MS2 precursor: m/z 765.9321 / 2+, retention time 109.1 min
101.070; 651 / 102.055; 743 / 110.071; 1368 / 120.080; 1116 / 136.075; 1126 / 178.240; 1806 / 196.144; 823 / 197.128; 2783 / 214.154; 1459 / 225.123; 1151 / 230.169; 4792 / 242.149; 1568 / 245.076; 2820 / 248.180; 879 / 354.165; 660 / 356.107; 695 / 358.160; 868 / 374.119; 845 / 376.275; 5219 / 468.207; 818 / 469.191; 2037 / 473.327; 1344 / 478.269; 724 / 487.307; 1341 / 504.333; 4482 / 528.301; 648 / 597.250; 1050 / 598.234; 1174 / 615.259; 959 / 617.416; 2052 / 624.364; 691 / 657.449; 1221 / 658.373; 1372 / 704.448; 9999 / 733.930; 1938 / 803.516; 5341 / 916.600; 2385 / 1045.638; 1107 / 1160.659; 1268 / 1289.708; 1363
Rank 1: QLEDELVSLQK[TMT6plex]
Match probability: 0.99
PTMs: a TMT 6/10/11-plex tag on K11; Elemental formula: C64[13C]4H116N15[15N]O23; Intensity explained: 76%; Source protein: Tropomyosin 1 (TPM1, A0ABI7YUZ4); Species: Felis catus; Precursor neutral mass: 1529.850 Da; Order not shown by the fragments: Q1-L2
Peak annotations:
ion	m/z
a1	101.070
Imm-E	102.055
a2	214.154
b2-17	225.123
tag ion	230.169
b2	242.149
internal ED	245.076
b3-17	354.165
internal EDE-18	356.107
internal LED	358.160
internal EDE	374.119
y1	376.275
b4-18	468.207
b4-17	469.191
y2-17	487.307
y2	504.333
b5-18	597.250
b5-17	598.234
b5	615.259
y3	617.416
y4	704.448
y5	803.516
y6	916.600
y7	1045.638
y8	1160.659
y9	1289.708

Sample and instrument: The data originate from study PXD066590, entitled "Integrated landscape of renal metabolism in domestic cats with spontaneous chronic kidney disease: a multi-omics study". Species of origin: Felis catus. Sample conditions: material: kidney cortex. Cleavage enzyme: trypsin. Acquisition instrument: Orbitrap Fusion Lumos.